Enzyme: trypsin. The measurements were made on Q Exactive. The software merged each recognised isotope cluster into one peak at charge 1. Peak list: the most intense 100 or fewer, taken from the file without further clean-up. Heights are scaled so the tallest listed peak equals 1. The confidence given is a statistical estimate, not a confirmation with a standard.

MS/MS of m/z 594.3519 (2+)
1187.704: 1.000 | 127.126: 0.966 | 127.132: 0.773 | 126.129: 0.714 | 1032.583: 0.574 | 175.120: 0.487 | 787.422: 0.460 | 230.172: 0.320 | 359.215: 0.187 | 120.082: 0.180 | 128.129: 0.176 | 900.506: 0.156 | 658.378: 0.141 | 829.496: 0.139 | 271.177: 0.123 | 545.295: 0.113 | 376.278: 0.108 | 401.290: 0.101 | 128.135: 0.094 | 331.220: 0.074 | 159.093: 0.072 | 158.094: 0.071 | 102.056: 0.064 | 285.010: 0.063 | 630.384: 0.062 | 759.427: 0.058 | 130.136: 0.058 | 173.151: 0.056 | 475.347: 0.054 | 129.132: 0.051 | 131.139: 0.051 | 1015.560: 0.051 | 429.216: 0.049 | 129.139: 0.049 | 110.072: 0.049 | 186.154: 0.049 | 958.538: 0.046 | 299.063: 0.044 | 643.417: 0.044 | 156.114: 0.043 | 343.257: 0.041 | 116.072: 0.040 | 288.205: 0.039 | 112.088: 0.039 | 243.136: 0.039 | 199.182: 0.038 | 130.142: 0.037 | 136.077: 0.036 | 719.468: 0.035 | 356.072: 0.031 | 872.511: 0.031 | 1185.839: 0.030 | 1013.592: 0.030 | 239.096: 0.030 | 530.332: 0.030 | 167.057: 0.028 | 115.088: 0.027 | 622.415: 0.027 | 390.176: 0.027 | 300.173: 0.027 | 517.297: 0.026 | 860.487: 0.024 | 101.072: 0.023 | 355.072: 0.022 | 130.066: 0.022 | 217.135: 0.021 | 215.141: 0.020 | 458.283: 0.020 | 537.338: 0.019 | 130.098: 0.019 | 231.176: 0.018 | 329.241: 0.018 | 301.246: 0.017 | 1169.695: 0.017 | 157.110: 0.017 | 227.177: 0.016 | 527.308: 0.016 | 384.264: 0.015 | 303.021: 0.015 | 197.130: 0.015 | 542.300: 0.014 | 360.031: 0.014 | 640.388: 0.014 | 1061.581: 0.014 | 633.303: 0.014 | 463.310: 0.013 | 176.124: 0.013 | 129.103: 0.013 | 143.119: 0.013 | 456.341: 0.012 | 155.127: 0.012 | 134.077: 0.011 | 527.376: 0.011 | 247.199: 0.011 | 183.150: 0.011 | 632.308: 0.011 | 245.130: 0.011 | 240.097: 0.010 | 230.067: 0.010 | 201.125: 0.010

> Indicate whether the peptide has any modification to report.
Yes. To be listed: a TMT 6/10/11-plex tag on the N-terminus.

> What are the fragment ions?
1187.704 is p | 127.126 is tag reporter | 127.132 is tag reporter | 126.129 is tag reporter | 175.120 is y1 | 787.422 is b4 | 230.172 is tag ion | 359.215 is b1 | 128.129 is tag reporter | 900.506 is b5 | 658.378 is b3 | 829.496 is y6 | 271.177 is y2-NH3 | 545.295 is b2 | 401.290 is y3 | 128.135 is tag reporter | 331.220 is a1 | 159.093 is Imm-W | 158.094 is y1-NH3 | 102.056 is Imm-E | 630.384 is a3 | 759.427 is a4 | 130.136 is tag reporter | 129.132 is tag reporter | 131.139 is tag reporter | 429.216 is internal WLE | 129.139 is tag reporter | 643.417 is y5 | 288.205 is y2 | 112.088 is Imm-R-NH3 | 130.142 is tag reporter | 872.511 is a5 | 1013.592 is b6 | 530.332 is y4 | 517.297 is a2 | 231.176 is tag ion M+1 | 157.110 is y1-H2O | 384.264 is y3-NH3 | 542.300 is internal WLEI | 176.124 is y1 M+1

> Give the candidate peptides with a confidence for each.
[TMT6plex]-EWLEIIR
How sure: 98%
Not ruled out: none

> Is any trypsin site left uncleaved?
It has none.

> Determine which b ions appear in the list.
b1, b2, b3, b4, b5 and b6.